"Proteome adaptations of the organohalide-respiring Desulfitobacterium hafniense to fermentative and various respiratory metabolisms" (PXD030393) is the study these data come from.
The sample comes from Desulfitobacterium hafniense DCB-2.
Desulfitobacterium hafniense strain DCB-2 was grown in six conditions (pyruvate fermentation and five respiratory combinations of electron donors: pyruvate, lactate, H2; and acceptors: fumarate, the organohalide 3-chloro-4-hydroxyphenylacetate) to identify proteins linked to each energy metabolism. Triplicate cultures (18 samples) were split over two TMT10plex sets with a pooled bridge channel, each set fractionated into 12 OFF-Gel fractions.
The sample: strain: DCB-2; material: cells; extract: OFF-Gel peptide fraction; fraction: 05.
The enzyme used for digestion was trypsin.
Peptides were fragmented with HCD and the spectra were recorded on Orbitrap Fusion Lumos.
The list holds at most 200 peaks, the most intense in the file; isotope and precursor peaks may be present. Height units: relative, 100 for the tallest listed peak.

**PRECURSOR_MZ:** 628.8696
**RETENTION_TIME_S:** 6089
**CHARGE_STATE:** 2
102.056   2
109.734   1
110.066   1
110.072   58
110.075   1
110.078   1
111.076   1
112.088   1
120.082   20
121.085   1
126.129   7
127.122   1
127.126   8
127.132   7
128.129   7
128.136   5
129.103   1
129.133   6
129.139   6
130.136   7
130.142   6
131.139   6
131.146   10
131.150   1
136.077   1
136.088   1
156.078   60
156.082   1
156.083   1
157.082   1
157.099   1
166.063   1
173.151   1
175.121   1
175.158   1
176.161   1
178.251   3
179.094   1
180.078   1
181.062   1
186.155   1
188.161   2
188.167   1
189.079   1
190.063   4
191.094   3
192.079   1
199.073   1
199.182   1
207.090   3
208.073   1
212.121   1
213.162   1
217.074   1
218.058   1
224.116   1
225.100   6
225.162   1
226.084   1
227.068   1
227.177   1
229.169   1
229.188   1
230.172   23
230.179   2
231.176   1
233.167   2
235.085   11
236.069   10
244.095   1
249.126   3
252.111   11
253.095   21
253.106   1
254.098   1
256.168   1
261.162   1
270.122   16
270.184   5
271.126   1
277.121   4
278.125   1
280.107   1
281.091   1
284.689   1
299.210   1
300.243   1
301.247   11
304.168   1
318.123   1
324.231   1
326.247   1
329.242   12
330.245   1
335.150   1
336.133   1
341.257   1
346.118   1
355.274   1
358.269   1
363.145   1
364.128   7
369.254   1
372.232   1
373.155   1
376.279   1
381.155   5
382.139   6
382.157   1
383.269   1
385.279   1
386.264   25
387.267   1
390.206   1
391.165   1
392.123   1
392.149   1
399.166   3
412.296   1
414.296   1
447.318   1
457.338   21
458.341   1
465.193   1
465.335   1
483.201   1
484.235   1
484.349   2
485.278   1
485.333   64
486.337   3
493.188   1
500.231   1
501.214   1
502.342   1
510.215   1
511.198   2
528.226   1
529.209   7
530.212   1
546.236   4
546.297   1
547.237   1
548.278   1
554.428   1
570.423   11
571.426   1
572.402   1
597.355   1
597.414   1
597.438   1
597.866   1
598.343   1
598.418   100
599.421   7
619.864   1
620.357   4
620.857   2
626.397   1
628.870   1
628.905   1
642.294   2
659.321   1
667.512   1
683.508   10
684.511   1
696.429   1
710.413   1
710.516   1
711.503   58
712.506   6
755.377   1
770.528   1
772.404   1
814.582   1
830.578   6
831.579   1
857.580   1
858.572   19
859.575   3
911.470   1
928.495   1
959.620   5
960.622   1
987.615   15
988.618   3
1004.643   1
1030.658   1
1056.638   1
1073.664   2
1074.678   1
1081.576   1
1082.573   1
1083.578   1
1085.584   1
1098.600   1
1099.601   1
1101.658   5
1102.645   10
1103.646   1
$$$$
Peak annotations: 102.056 -> imm. E, 110.072 -> imm. H, 111.076 -> imm. H+i, 120.082 -> imm. F, 121.085 -> imm. F+i, 126.129 -> reporter ion, 127.122 -> reporter ion, 127.126 -> reporter ion, 127.132 -> reporter ion, 128.129 -> reporter ion, 128.136 -> reporter ion, 129.103 -> internal-GV-28, 129.133 -> reporter ion, 129.139 -> reporter ion, 130.136 -> reporter ion, 130.142 -> reporter ion, 131.139 -> reporter ion, 131.146 -> reporter ion, 131.150 -> reporter ion, 156.078 -> y1, 157.082 -> y1+i, 157.099 -> internal-GV, 199.182 -> internal-LI-28, 213.162 -> internal-VL, 226.084 -> internal-EN-18, 227.177 -> internal-LI, 230.172 -> cleaved tag, 231.176 -> cleaved tag+i, 233.167 -> internal-IF-28, 244.095 -> internal-EN, 249.126 -> internal-FE-28, 252.111 -> y2-18, 253.095 -> y2-17, 254.098 -> y2-17+i, 261.162 -> internal-IF, 270.122 -> y2, 270.184 -> internal-GVL, 271.126 -> y2+i, 277.121 -> internal-FE, 278.125 -> internal-FE+i, 301.247 -> a1, 326.247 -> internal-VLI, 329.242 -> b1, 330.245 -> b1+i, 358.269 -> a2, 373.155 -> internal-FEN-18, 381.155 -> y3-18, 382.139 -> y3-17, 382.157 -> y3-18+i, 383.269 -> internal-GVLI, 386.264 -> b2, 387.267 -> b2+i, 390.206 -> internal-IFE, 391.165 -> internal-FEN, 399.166 -> y3, 457.338 -> a3, 458.341 -> a3+i, 485.333 -> b3, 486.337 -> b3+i, 528.226 -> y4-18, 529.209 -> y4-17, 530.212 -> y4-17+i, 546.236 -> y4, 547.237 -> y4+i, 570.423 -> a4, 571.426 -> a4+i, 598.418 -> b4, 599.421 -> b4+i, 619.864 -> p-18^2, 620.357 -> p-17^2, 620.857 -> p-17^2+i, 628.870 -> p^2, 642.294 -> y5-17, 659.321 -> y5, 683.508 -> a5, 684.511 -> a5+i, 711.503 -> b5, 712.506 -> b5+i, 755.377 -> y6-17, 772.404 -> y6, 830.578 -> a6, 831.579 -> a6+i, 858.572 -> b6, 859.575 -> b6+i, 911.470 -> y8-17, 928.495 -> y8, 959.620 -> a7, 960.622 -> a7+i, 987.615 -> b7, 988.618 -> b7+i, 1073.664 -> a8, 1101.658 -> b8
Top hit: (tmt)-VGVLIFENH
Est. probability: 0.99
Close rivals: none found
Chemical formula: C56[13C]4H94N13[15N]O15 | Mass error: +9.4 ppm | Bond coverage: 8 of 8 | Species: Desulfitobacterium hafniense | Precursor neutral mass: 1255.725 Da | Peptide ends: one end was not made by the enzyme | Residues the ladder does not order: none